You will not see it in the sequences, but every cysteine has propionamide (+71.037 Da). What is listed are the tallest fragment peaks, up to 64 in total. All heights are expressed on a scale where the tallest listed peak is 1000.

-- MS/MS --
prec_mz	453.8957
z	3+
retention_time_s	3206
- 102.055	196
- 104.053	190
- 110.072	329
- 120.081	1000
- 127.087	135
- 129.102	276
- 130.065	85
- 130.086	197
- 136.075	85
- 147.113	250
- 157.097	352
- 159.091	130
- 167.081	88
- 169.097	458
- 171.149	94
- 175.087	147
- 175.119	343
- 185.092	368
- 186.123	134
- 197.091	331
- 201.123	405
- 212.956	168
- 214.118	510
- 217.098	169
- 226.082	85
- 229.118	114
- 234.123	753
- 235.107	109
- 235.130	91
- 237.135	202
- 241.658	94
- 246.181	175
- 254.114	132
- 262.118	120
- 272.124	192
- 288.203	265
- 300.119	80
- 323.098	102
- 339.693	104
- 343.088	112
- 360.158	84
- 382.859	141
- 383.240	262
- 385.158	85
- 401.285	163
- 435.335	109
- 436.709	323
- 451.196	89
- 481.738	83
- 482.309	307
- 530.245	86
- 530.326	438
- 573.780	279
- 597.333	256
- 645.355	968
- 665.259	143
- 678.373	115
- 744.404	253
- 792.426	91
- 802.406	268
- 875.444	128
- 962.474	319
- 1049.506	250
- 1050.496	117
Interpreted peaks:
ion	m/z
y1	147.113
y2	246.181
y3	383.240
y4	482.309
y4^2	241.658
y5	597.333
y6	744.404
y7	875.444
y8	962.474
y8^2	481.738
y9	1049.506
y10^2	573.780
y10^3	382.859
b2	214.118
y1-H2O	129.102
y1-NH3	130.086
b2-NH3	197.091
a2	186.123
internal PSS-H2O	254.114
internal PSS	272.124
internal PSSMFD	665.259
immonium M	104.053
immonium H	110.072
immonium F	120.081
Candidate peptides:
  VNPSSMFDVHVK [99%]
Modifications: none | Chemical formula: C60H94N16O18S | Monoisotopic mass: 1358.6653 Da | Bond coverage: 10 of 11 | Species: Bos taurus | Precursor neutral mass: 1358.665 Da | Order not fixed by the main ion series: V1-N2
Probable second peptide in the scan: NFDEILR, charge 2, m/z 453.74; its peaks: y1 175.119, b2 262.118, y2 288.203, y3 401.285, y4 530.326, y5 645.355, y6 792.426

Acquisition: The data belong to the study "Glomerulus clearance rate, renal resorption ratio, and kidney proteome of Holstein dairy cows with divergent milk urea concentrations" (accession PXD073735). The sample is from Bos taurus. Sample details: strain: German Holstein; material: kidney cortex and medulla; medium: total mixed ration, 15% crude protein. Proteolysis was carried out with trypsin. The data come from Q Exactive HF.